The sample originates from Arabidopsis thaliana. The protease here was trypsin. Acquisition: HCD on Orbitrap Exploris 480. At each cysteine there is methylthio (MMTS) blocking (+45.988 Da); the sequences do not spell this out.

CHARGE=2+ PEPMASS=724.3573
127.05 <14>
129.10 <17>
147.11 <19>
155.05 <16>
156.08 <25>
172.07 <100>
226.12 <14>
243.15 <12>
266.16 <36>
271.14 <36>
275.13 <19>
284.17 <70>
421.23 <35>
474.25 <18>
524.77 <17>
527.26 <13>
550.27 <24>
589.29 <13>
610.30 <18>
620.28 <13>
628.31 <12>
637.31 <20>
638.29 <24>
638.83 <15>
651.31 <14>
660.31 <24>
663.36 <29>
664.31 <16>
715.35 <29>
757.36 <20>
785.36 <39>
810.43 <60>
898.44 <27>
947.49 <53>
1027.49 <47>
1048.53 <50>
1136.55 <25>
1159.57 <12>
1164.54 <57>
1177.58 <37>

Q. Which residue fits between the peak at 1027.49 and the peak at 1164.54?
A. The two peaks differ by 137.05; this matches histidine (H), residue mass 137.06.

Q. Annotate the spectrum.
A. 147.11 is y1 +K; 284.17 is y2 +H; 421.23 is y3 +H; 550.27 is y4 +E; 663.36 is y5 +I; 810.43 is y6 +F; 947.49 is y7 +H; 474.25 is y7 2+; 1048.53 is y8 +T; 524.77 is y8 2+; 1177.58 is y9 +E; 589.29 is y9 2+; 638.83 is y10 2+ +V; 172.07 is b2 +GN; 271.14 is b3 +V; 638.29 is b6 +ETH; 785.36 is b7 +F; 898.44 is b8 +I; 1027.49 is b9 +E; 1164.54 is b10 +H; 651.31 is b11 2+ +H; 129.10 is y1-H2O; 266.16 is y2-H2O; 1159.57 is y9-H2O; 155.05 is b2-NH3; 620.28 is b6-H2O; 243.15 is a3; 610.30 is a6; 757.36 is a7; 1136.55 is a10; 715.35 is p-H2O 2+; 275.13 is int. HH; 527.26 is int. HFIE

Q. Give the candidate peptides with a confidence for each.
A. GNVETHFIEHHK (confidence 99%)

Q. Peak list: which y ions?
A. y1, y2, y3, y4, y5, y6, y7, y8, y9 and y10.